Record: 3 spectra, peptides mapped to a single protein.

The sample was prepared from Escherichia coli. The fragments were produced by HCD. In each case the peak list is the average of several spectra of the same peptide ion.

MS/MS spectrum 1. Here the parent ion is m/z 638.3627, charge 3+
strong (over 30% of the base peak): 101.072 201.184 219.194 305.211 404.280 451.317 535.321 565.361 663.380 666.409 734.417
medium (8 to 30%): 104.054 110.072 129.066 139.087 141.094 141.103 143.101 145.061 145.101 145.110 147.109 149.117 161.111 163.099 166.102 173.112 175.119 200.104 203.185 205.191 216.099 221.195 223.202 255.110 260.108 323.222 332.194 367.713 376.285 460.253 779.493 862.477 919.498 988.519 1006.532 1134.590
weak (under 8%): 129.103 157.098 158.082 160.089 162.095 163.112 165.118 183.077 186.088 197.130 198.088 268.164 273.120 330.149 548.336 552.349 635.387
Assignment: [iTRAQ8plex]-VMQAQGSQLTNK[iTRAQ8plex] (99%)
Annotated peaks: immonium Q (101.07) | immonium M (104.05) | internal-GS (145.06) | internal-QG (186.09) | internal-SQ-18 (198.09) | internal-QA (200.10) | internal-SQ (216.10) | internal-QGS-18 (255.11) | internal-MQ (260.11) | internal-QGS (273.12) | intact tag (305.21) | a1 (376.29) | b1 (404.28) | y1 (451.32) | y10(3+) (460.25) | b2 (535.32) | y2-17 (548.34) | y2 (565.36) | a3 (635.39) | b3 (663.38) | y3 (666.41) | b4 (734.42) | y4 (779.49) | b5 (862.48) | b6 (919.50) | b7-18 (988.52) | b7 (1006.53) | b8 (1134.59)

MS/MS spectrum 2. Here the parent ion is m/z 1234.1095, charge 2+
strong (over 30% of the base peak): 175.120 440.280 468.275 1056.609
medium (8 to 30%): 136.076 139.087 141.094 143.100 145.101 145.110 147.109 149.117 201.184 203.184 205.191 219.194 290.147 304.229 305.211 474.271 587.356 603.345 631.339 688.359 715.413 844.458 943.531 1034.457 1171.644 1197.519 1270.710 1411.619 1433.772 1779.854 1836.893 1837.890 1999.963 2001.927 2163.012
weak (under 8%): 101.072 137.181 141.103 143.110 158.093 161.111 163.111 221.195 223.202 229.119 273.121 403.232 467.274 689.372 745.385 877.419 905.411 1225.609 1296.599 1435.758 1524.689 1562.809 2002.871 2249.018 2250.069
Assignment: [iTRAQ8plex]-YYGGC[Carbamidomethyl]EYVDIVEQLAIDR (99%)
Annotated peaks: immonium Q (101.07) | immonium Y (136.08) | y1-17 (158.09) | y1 (175.12) | internal-DI (229.12) | y2-17 (273.12) | y2 (290.15) | intact tag (305.21) | y3 (403.23) | a1 (440.28) | b1 (468.28) | y4 (474.27) | y5 (587.36) | a2 (603.35) | b2 (631.34) | b3 (688.36) | b3 13C (689.37) | y6 (715.41) | b4 (745.39) | y7 (844.46) | a5 (877.42) | b5 (905.41) | y8 (943.53) | b6 (1034.46) | y9 (1056.61) | y10 (1171.64) | b7 (1197.52) | parent-17(2+) (1225.61) | y11 (1270.71) | b8 (1296.60) | b9 (1411.62) | y12 (1433.77) | b10 (1524.69) | y13 (1562.81) | y15 (1779.85) | y16 (1836.89) | y16 13C (1837.89) | y17 (1999.96)

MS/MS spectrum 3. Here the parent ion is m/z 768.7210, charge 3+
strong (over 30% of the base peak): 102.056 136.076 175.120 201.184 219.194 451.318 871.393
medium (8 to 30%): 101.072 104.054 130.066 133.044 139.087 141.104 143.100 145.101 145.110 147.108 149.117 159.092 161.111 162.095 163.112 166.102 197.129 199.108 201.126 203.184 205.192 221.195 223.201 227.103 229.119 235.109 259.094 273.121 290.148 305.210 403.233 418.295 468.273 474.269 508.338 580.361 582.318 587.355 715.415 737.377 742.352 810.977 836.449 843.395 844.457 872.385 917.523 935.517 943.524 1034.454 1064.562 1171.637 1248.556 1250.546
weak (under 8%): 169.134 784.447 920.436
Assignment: [iTRAQ8plex]-YGGC[Carbamidomethyl]EYVDIVEQLAIDR (99%)
Annotated peaks: immonium Q (101.07) | immonium E (102.06) | immonium C(cam) (133.04) | immonium Y (136.08) | y1 (175.12) | internal-DI-28 (201.13) | internal-DI (229.12) | y2-17 (273.12) | y2 (290.15) | intact tag (305.21) | y3 (403.23) | b1 (468.27) | y4 (474.27) | b3 (582.32) | y5 (587.36) | y6 (715.42) | b4 (742.35) | a5 (843.40) | y7 (844.46) | b5 (871.39) | b5 13C (872.39) | y8 (943.52) | b6 (1034.45) | y10 (1171.64) | b8 (1248.56)

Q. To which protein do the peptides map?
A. Serine hydroxymethyltransferase (glyA, P0A825).

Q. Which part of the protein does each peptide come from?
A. VMQAQGSQLTNK (43-54), YYGGCEYVDIVEQLAIDR (64-81), YGGCEYVDIVEQLAIDR (65-81).

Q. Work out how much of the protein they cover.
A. 7%, that is 30 of 417 residues.